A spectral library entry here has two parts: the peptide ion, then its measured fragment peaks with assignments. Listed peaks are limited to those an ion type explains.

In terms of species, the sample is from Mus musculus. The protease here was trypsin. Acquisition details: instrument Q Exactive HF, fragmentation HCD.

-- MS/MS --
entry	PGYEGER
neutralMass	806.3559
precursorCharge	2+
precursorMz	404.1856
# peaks
127.087 15% (a2); 136.075 38% (immonium Y); 155.081 29% (b2); 158.092 14% (y1-NH3); 175.119 100% (y1); 361.183 17% (y3); 490.227 13% (y4); 653.289 25% (y5)
710.309 74% (y6)
Est. probability: 99%

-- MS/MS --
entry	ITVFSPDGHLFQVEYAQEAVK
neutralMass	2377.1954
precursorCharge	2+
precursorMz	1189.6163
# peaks
129.102 31% (y1-H2O); 136.076 37% (immonium Y); 147.113 47% (y1); 197.128 44% (b2-H2O); 215.139 44% (b2); 246.181 50% (y2); 296.196 100% (b3-H2O); 317.218 56% (y3)
446.260 38% (y4); 645.356 38% (b6); 808.414 39% (y7); 915.958 78% (y16²⁺); 937.464 51% (y8); 954.469 41% (b9); 959.479 52% (y17²⁺); 1036.521 33% (y9)
1067.537 46% (b10); 1082.523 29% (y19²⁺); 1180.587 29% (parent-H2O²⁺); 1311.662 65% (y11); 1342.663 31% (b12); 1424.739 41% (y12); 1618.808 28% (y14); 1733.828 29% (b15)
1830.903 65% (y16)
Est. probability: 90%

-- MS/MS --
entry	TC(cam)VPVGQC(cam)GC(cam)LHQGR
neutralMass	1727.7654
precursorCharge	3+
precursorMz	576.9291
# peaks
133.043 19% (immonium C(cam)); 169.133 44% (VP-CO internal); 175.118 21% (y1); 197.127 23% (VP internal); 232.139 17% (y2); 234.090 17% (a2); 262.085 100% (b2); 360.198 21% (y3)
361.152 10% (b3); 456.878 9% (y12³⁺); 457.215 10% (y12³⁺ isotope); 494.216 8% (y8²⁺); 497.259 19% (y4); 586.753 38% (y10²⁺); 636.286 16% (y11²⁺); 684.815 69% (y12²⁺)
734.354 11% (y13²⁺); 827.389 18% (y7); 987.419 18% (y8); 1172.501 26% (y10)
Est. probability: 99%

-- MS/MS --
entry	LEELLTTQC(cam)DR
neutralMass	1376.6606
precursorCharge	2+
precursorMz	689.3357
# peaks
133.043 17% (immonium C(cam)); 158.093 17% (y1-NH3); 175.118 48% (y1); 215.138 79% (a2); 243.133 100% (b2); 372.175 75% (b3); 578.241 16% (y4); 679.281 39% (y5)
780.329 95% (y6); 893.418 51% (y7); 1006.504 25% (y8); 1135.531 27% (y9)
Est. probability: 99%